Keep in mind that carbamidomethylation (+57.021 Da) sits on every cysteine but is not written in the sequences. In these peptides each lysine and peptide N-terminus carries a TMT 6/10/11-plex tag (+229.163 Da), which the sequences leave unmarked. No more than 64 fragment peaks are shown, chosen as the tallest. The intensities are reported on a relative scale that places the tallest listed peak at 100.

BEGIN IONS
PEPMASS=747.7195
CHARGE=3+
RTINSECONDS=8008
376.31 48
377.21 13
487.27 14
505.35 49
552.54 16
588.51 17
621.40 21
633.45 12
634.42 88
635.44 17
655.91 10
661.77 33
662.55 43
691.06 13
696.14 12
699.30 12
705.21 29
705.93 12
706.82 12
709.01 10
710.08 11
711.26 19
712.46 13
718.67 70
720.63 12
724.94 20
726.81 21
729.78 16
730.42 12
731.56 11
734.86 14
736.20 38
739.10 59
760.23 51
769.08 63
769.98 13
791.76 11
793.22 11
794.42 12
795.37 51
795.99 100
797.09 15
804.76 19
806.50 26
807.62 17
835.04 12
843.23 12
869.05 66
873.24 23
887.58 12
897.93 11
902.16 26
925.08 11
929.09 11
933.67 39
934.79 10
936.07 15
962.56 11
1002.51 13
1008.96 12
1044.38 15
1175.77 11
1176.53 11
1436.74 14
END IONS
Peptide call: FSTFNDYAFLTAEEK, 0.99
Mods: only the fixed ones; Error: -1.8 ppm; Share of listed intensity explained: 43%; Cleavages seen: 7 of 14; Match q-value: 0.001; From protein: RING finger and SPRY domain-containing protein 1 (RSPRY1, Q96DX4); Organism: Homo sapiens; Neutral mass: 2240.137 Da; Stretches of unproven order: F1-A8
Assigned peaks: y1 (376.31); y2 (505.35); b8++ (588.51); y3 (634.42); y3 13C (635.44); b9++ (661.77); b10++ (718.67); b11-H2O++ (760.23); b11++ (769.08); b12-H2O++ (795.37); b12++ (804.76); y5 (806.50); y5 13C (807.62); b13++ (869.05); b14++ (933.67)

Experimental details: Sample species: Homo sapiens. Digestion: trypsin. Measured on Orbitrap Fusion Lumos (CID). Expect fragment mass errors of up to 0.5 m/z.